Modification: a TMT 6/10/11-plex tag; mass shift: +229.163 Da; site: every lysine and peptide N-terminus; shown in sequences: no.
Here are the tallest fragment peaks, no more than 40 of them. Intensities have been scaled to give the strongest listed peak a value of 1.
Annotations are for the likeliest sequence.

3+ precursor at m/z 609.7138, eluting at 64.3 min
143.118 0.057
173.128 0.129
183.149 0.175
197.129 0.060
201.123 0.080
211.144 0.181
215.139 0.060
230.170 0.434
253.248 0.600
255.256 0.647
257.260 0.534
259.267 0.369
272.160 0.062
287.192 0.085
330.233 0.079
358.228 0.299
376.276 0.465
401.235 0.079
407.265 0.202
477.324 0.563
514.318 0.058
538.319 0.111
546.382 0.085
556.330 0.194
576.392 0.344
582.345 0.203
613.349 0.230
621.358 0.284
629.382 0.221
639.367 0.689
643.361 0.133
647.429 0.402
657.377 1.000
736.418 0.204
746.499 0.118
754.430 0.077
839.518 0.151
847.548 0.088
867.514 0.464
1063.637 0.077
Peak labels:
ion	m/z
int TV-CO	173.128
int PL-CO	183.149
int IT-H2O	197.129
int TV	201.123
int PL	211.144
int IT	215.139
whole tag	230.170
int TVA	272.160
b1	287.192
a2	330.233
b2	358.228
y1	376.276
y2	477.324
y13+++	514.318
b4-H2O	538.319
b4	556.330
y3	576.392
a5	629.382
b5-H2O	639.367
y4	647.429
b5	657.377
b6-H2O	736.418
y5	746.499
b6	754.430
a7	839.518
y6	847.548
b7	867.514
b9-H2O	1063.637
Call: GAPTTPLITVAVTK
How sure: 90%
Elemental formula: C78[13C]8H149N17[15N]2O23 | Monoisotopic mass: 1826.1283 Da | Mass error: -4.8 ppm | Bond coverage: 12 of 13 | Precursor neutral mass: 1826.120 Da | Order not shown by the fragments: P3-T4

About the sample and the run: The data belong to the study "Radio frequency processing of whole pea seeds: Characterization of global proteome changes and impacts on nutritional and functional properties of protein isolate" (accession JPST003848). Material from Lathyrus oleraceus subsp. oleraceus was analysed. Experimental condition: material: seed protein isolate. Digestion protease: trypsin. Instrument for these spectra: Q Exactive.